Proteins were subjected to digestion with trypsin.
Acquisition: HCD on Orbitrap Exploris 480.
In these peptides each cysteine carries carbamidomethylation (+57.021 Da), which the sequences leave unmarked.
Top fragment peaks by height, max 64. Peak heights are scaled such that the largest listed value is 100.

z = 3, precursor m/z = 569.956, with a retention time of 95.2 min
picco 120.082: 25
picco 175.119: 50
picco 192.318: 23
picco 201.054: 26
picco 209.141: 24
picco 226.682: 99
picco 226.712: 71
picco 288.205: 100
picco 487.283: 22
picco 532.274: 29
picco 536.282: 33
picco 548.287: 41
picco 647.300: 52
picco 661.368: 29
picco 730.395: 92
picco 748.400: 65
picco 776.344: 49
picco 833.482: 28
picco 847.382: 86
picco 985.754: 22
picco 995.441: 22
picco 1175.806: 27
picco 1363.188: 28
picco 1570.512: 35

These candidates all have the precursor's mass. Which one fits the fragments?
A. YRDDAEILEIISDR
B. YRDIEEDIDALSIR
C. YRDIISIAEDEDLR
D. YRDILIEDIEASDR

Candidate C: YRDIISIAEDEDLR. For the b and y ions, the match counts are 1 for A, 3 for B, 9 for C and 3 for D.

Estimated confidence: 99%
Fragment assignments:
175.119 → y1
288.205 → y2
532.274 → y4
548.287 → b4
647.300 → y5
661.368 → b5
730.395 → b6-H2O
748.400 → b6
776.344 → y6
847.382 → y7